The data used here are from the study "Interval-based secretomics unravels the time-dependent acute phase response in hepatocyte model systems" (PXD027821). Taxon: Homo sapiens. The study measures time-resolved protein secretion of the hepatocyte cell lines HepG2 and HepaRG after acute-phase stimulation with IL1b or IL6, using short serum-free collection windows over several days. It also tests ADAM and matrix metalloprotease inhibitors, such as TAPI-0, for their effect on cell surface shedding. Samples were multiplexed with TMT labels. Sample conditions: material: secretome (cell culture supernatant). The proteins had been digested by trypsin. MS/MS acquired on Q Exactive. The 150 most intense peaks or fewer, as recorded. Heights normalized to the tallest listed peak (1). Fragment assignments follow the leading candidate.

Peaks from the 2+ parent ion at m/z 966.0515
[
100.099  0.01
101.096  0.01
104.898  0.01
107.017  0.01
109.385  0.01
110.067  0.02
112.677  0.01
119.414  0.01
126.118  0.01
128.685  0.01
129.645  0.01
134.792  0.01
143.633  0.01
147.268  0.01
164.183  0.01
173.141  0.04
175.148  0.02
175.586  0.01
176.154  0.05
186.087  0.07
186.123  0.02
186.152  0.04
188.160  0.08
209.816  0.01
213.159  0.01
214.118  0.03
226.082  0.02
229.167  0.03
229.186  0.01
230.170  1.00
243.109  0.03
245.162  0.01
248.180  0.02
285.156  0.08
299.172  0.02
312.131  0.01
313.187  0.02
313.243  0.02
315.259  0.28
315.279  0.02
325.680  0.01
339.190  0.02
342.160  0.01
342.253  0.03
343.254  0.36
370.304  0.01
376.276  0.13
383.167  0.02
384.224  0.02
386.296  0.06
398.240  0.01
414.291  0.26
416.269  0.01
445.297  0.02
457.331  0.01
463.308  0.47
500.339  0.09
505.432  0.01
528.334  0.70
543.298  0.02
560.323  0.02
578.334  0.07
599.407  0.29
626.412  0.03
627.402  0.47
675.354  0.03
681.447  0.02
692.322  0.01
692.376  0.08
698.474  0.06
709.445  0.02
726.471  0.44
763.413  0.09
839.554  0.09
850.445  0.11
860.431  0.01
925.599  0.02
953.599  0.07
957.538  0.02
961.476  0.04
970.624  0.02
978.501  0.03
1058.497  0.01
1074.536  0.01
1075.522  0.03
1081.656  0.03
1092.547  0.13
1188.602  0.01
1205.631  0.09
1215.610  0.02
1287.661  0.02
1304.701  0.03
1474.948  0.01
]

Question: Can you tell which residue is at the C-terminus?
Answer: K, lysine.

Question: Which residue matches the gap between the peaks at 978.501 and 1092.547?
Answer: The gap amounts to 114.046; the matching residue is asparagine (N) at residue mass 114.043.

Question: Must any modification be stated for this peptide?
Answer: The answer is yes: a TMT 6/10/11-plex tag on the N-terminus and a TMT 6/10/11-plex tag on K14.

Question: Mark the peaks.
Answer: 376.276: y1 +K(+229.16), 463.308: y2 +S, 578.334: y3 +D, 692.376: y4 +N, 763.413: y5 +A, 850.445: y6 +S, 978.501: y7 +Q, 1092.547: y8 +N, 1205.631: y9 +I, 1304.701: y10 +V, 343.254: b1 +(+229.16)-I, 414.291: b2 +A, 528.334: b3 +N, 627.402: b4 +V, 726.471: b5 +V, 839.554: b6 +I, 953.599: b7 +N, 1081.656: b8 +Q, 445.297: y2-H2O, 560.323: y3-H2O, 675.354: y4-NH3, 961.476: y7-NH3, 1074.536: y8-H2O, 1075.522: y8-NH3, 1188.602: y9-NH3, 1287.661: y10-NH3, 709.445: b5-NH3, 315.259: a1, 386.296: a2, 500.339: a3, 599.407: a4, 698.474: a5, 925.599: a7, 957.538: prec-NH3²⁺, 186.087: internal AN, 186.123: internal NV-CO, 213.159: internal VI, 214.118: internal NV, 243.109: internal NQ, 285.156: internal ANV, 313.187: internal NVV, 384.224: internal ANVV, 230.170: cleaved tag, 126.118: reporter ion

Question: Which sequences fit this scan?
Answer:
1. (+229.16)-IANVVINQSANDSK(+229.16) (prob. 99%)